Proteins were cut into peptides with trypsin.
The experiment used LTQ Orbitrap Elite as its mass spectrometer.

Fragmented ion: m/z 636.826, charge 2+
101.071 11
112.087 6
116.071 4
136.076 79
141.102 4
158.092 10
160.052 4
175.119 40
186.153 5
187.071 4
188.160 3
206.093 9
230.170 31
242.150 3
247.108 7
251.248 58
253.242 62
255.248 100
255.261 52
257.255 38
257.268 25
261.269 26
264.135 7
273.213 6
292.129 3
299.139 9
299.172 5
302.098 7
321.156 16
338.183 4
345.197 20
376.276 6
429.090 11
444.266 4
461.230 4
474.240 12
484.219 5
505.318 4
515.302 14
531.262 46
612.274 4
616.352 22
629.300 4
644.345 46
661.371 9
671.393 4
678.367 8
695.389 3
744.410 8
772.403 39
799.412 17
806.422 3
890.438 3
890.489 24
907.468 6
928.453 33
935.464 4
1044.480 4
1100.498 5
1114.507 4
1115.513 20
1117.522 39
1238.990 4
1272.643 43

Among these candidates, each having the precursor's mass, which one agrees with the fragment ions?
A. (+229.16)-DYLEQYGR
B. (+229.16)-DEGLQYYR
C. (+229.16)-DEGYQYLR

Result: B, (+229.16)-DEGLQYYR.

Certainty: 0.99
Peak labels: 175.119 -> y1, 338.183 -> y2, 629.300 -> y4, 799.412 -> y6, 928.453 -> y7, 345.197 -> b1, 474.240 -> b2, 531.262 -> b3, 644.345 -> b4, 772.403 -> b5, 935.464 -> b6, 158.092 -> y1-NH3, 321.156 -> y2-NH3, 484.219 -> y3-NH3, 612.274 -> y4-NH3, 616.352 -> a4, 744.410 -> a5, 907.468 -> a6, 1272.643 -> precursor, 299.172 -> internal GLQ, 101.071 -> immonium Q, 112.087 -> immonium R-NH3, 136.076 -> immonium Y, 230.170 -> tag ion